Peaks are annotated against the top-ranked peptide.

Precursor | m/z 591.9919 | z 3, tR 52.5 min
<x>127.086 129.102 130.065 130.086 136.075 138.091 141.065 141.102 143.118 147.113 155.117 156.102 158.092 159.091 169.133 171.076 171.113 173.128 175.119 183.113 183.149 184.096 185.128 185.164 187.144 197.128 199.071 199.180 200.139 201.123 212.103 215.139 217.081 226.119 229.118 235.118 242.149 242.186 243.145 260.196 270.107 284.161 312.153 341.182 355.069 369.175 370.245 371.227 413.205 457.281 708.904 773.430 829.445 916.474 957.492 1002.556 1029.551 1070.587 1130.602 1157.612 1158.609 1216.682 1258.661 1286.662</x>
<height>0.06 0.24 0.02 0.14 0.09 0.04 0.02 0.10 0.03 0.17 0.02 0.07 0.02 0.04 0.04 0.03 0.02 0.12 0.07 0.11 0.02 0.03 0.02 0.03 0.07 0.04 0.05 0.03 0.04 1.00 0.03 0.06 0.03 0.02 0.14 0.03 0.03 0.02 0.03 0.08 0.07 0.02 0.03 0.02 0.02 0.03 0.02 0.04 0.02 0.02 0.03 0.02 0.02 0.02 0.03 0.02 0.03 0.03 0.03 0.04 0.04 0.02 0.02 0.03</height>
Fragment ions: 147.113 y1 +K, 260.196 y2 +L, 1002.556 y8, 1216.682 y10 +TL, 708.904 y12^2+ +SL, 773.430 y13^2+ +E, 229.118 b2 +DL, 129.102 y1-H2O, 130.086 y1-NH3, 242.186 y2-H2O, 370.245 y3-H2O, 371.227 y3-NH3, 201.123 a2, 187.144 LT-CO internal, 197.128 LT-H2O internal, 199.071 ES-H2O internal, 215.139 LT internal, 217.081 ES internal, 242.149 LQ internal
Suggested sequence: DLESLTLDRETLQLK, fairly high, 90%
Chemical formula: C76H132N20O28 | Monoisotopic mass: 1772.9520 Da | Precursor error: +1.1 ppm | Explained intensity: 57% | Backbone bonds with an ion: 6 of 14 | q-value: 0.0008 | Measured neutral mass: 1772.954 Da

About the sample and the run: Digested with trypsin. Fragmentation by HCD.